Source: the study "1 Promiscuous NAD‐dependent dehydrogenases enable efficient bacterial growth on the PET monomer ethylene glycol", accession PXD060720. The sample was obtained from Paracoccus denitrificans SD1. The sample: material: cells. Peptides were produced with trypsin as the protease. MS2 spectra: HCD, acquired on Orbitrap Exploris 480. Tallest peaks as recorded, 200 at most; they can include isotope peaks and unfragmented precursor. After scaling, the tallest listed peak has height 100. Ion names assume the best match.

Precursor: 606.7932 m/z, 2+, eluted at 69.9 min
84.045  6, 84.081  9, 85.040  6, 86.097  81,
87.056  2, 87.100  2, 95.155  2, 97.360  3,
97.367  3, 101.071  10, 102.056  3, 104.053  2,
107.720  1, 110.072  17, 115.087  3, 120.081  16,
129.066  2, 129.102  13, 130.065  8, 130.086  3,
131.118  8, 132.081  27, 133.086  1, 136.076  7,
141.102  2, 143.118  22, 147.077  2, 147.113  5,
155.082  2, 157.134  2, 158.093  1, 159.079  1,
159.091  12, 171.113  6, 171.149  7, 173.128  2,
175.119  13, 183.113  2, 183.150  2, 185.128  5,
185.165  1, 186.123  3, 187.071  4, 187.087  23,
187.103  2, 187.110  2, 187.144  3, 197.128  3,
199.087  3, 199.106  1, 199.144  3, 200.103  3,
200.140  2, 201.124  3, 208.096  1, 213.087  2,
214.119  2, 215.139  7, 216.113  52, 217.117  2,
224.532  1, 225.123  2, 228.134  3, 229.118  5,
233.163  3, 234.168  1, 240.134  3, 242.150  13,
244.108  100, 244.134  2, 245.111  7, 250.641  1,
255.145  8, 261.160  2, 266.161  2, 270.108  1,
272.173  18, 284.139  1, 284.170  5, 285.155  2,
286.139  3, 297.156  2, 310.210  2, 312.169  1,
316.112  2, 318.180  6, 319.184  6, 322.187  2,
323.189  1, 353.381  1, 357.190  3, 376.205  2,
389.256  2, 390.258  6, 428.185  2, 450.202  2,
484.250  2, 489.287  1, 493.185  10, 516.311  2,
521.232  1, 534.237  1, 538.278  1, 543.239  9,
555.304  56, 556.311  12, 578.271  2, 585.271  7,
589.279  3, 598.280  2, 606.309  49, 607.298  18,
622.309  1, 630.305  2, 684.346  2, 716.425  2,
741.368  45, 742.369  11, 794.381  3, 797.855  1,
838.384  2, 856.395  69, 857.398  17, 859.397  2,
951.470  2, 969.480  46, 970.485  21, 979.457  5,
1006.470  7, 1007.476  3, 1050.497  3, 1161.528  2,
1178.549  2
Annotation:
immonium E-H2O	84.045
immonium L/I	86.097
immonium L/I 13C	87.100
immonium E	102.056
y_1-NH3	158.093
immonium W	159.091
y_1	175.119
int(GE)	187.071
int(LD-CO)	201.124
a_2	216.113
a_2 13C	217.117
int(LD)	229.118
b_2	244.108
b_2 13C	245.111
y_2-NH3	255.145
y_2	272.173
int(PW)	284.139
int(LDG)	286.139
b_3	357.190
y_4-NH3	538.278
y_4	555.304
y_4 13C	556.311
precursor-NH3^2	598.280
y_5	684.346
y_6	741.368
y_6 13C	742.369
y_7-H2O	838.384
y_7	856.395
y_7 13C	857.398
y_8-H2O	951.470
y_8	969.480
y_8 13C	970.485
Matches:
1) GWLDGEPWPR [0.99]
Modified residues: none; Chemical formula: C57H77N15O15; Monoisotopic mass: 1211.5724 Da; Error: -0.4 ppm; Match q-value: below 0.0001; Protein match: 5-dehydro-2-deoxygluconokinase (Pden_1676, A1B2M9); Protein positions: 287-296; Organism: Paracoccus denitrificans; Order not fixed by the main ion series: G1-W2, P7-W8